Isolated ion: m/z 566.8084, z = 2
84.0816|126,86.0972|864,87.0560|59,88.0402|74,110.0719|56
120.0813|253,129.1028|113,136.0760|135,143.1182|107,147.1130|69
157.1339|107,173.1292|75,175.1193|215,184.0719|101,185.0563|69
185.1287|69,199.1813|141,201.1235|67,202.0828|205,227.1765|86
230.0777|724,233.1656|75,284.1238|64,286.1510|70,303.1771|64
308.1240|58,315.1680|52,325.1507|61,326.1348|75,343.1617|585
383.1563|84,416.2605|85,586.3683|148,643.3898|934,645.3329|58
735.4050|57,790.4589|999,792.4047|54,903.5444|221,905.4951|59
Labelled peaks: 175.12: y_1 +R; 303.18: y_2 +Q; 416.26: y_3 +I; 586.37: y_5 +GL; 643.39: y_6 +G; 790.46: y_7 +F; 903.54: y_8 +L; 230.08: b_2 +ND; 343.16: b_3 +L; 286.15: y_2-NH3; 325.15: b_3-H2O; 326.13: b_3-NH3; 87.06: a_1; 202.08: a_2; 315.17: a_3; 199.18: internal-LI-CO; 227.18: internal-LI; 86.10: imm(L/I); 88.04: imm(D); 120.08: imm(F)
Proposed peptides: {"NDLFGGLIQR": "near certain"}
Error: -1.2 ppm; Backbone bonds with an ion: 7 of 9; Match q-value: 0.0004; Protein match: Isotrichodermin C-15 hydroxylase (SMACR_01399, A0A8S8ZSR9); Residues: 280-289; Taxon: Sordaria macrospora; Observed mass: 1131.602 Da

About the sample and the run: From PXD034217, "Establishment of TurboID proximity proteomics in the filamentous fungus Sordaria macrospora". The analysed material came from Sordaria macrospora. Experimental condition: material: mycelium; medium: Sordaria Westergaard's medium with 50 nM biotin and 40 mg/L arginine; time: 4 days growth; treatment: biotin boost 10 µM, 30 min; extract: biotin affinity purification (Strep-Tactin). Proteins were proteolysed with trypsin. Measurements were performed with Q Exactive HF as the instrument. Note that fragments of known charge are reported as if singly charged.